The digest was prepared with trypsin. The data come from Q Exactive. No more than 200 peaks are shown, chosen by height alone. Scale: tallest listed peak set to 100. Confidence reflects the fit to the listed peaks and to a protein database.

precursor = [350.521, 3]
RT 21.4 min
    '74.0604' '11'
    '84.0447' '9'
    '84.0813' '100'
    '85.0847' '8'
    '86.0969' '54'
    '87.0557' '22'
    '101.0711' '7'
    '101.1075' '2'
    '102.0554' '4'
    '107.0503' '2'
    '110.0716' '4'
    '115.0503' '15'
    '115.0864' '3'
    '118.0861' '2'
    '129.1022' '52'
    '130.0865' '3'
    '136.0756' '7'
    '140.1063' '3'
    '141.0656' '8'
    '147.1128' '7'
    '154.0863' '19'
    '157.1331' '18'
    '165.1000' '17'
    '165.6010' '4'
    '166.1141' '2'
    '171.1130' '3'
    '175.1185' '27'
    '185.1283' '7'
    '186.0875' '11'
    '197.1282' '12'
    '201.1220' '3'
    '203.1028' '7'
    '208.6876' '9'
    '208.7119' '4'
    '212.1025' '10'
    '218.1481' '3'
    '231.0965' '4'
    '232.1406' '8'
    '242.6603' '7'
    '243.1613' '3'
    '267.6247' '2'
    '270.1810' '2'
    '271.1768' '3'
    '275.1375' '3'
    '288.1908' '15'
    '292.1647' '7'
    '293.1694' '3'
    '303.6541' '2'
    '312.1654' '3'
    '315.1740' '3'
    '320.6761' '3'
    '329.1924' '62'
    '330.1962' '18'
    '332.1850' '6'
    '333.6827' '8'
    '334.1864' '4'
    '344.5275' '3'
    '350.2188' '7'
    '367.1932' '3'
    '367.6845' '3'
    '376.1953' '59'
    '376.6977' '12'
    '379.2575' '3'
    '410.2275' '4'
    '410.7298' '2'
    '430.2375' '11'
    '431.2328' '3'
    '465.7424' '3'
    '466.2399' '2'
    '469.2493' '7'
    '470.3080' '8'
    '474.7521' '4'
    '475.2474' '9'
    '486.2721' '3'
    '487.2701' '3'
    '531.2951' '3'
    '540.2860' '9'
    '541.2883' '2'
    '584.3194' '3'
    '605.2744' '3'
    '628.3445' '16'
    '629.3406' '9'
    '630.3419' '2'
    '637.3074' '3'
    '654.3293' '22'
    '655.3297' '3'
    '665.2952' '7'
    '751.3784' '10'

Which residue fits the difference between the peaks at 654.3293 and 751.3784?
It works out to 97.0491, which fits proline (P) (residue mass 97.0528).

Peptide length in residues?
The peptide is 11 residues long.

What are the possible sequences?
GGALPNAHNAK
Match confidence: 0.99

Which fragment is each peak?
147.1128: y1, 74.0604: y1(2+), 218.1481: y2, 469.2493: y4, 540.2860: y5, 654.3293: y6, 751.3784: y7, 376.1953: y7(2+), 115.0503: b2, 186.0875: b3, 129.1022: y1-18, 130.0865: y1-17, 201.1220: y2-17, 637.3074: y6-17, 367.6845: y7-17(2+), 87.0557: a2, 605.2744: PNAHNA internal, 84.0813: imm. K-17, 86.0969: imm. L/I, 101.1075: imm. K, 110.0716: imm. H, 85.0847: imm. K-17 13C, 376.6977: y7(2+) 13C, 541.2883: y5 13C, 655.3297: y6 13C

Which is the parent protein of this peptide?
ATPase (RAM_08705, A0A9R0NTD4), residues 183 to 193.

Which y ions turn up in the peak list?
y1, y2, y4, y5, y6 and y7.

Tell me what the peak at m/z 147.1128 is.
Peak at m/z 147.1128, assigned y1: the last residue (K), charge 1+.